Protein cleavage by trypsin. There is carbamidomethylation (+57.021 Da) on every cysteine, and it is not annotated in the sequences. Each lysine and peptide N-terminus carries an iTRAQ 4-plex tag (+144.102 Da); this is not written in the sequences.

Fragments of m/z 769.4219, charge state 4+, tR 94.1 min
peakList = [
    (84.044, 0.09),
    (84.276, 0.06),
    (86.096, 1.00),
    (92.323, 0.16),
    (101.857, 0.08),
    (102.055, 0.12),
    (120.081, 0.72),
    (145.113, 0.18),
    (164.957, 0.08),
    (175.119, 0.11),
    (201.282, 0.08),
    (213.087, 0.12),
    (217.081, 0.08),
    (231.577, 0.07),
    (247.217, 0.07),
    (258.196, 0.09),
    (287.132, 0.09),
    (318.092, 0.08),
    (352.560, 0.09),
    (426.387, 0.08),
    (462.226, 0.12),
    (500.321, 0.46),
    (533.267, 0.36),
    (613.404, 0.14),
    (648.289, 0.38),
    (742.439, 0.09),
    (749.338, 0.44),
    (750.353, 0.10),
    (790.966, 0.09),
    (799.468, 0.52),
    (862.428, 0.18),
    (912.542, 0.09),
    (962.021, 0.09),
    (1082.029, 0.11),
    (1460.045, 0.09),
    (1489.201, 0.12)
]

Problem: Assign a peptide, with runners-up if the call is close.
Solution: ILEIEGLPDLKVEQAFELTDASAER
P(correct): 99%

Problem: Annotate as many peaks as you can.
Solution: 84.044 [Imm-E-H2O]; 86.096 [Imm-L/I]; 102.055 [Imm-E]; 120.081 [Imm-F]; 175.119 [y1]; 213.087 [PD internal]; 217.081 [TD internal]; 258.196 [b1]; 287.132 [y2-NH3]; 462.226 [y4]; 500.321 [b3]; 533.267 [y5]; 613.404 [b4]; 648.289 [y6]; 742.439 [b5]; 749.338 [y7]; 799.468 [b6]; 862.428 [y8]; 912.542 [b7]

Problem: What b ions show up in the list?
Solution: b1, b3, b4, b5, b6 and b7.

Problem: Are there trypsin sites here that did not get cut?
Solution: Yes: after K11 (1 in all).

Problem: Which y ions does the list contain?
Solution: y1, y4, y5, y6, y7 and y8.

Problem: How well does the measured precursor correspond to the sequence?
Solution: Calculated m/z 769.4179 implies an error of +5.1 ppm.